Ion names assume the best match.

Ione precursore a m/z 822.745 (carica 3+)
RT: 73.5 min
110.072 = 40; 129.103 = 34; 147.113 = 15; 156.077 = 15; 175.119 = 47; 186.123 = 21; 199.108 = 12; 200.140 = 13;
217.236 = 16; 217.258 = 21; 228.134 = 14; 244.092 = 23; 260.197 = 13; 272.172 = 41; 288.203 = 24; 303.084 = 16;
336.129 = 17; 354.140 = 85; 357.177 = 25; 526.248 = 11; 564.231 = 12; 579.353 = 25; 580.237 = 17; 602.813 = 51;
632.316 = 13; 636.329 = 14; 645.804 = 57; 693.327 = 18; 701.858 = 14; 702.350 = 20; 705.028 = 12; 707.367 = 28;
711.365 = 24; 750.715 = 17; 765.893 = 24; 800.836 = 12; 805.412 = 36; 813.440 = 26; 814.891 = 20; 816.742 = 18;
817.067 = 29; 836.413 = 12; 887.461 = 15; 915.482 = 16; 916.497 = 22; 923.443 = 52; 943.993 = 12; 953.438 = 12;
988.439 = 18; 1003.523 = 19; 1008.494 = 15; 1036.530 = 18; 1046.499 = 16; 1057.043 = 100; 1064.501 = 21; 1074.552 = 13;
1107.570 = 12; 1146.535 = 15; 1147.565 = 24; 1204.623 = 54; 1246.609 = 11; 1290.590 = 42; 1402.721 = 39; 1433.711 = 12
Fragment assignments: y1 +R = 175.119 | y2 +I = 288.203 | y6 = 636.329 | y7 +A = 707.367 | y8 +E = 836.413 | y9 +S = 923.443 | y10 +L = 1036.530 | y11 +A = 1107.570 | y12 +P = 1204.623 | y12^2+ = 602.813 | y14 +PT = 1402.721 | y14^2+ = 701.858 | y18^2+ = 887.461 | y19^2+ +I = 943.993 | y21^2+ +PE = 1057.043 | y21^3+ = 705.028 | y22^3+ +H = 750.715 | b3 +TDH = 354.140 | b5 +PE = 580.237 | b6 +I = 693.327 | b10 = 1064.501 | b21^2+ = 1046.499 | b3-H2O = 336.129 | parent-H2O^3+ = 816.742 | parent-NH3^3+ = 817.067 | int. GK = 186.123 | int. PT = 199.108 | int. GEG = 244.092 | int. IGEG = 357.177 | int. PEIGE = 526.248 | imm. H = 110.072
Matches:
1. TDHPEIGEGKPTPALSEASSSSIR [near certain]
Mods: none
Molecular formula: C103H168N30O40
Calculated mass: 2465.2034 Da
Share of listed intensity explained: 56%
Cleavages seen: 15 of 23
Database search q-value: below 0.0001
Protein match: Isoform 4 of MICOS complex subunit MIC60 (IMMT, Q16891-4)
Protein positions: 171-194
Organism: Homo sapiens
Residues the ladder does not order: T1-D2, P4-E5, G7-K10, P11-T12

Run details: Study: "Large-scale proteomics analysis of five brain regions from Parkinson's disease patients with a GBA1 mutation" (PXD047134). The sample originates from Homo sapiens. Experimental condition: material: brain tissue; clinical group: idiopathic Parkinson's disease. Proteolysis was carried out with trypsin. The spectra come from Q Exactive HF, and fragmentation was by HCD.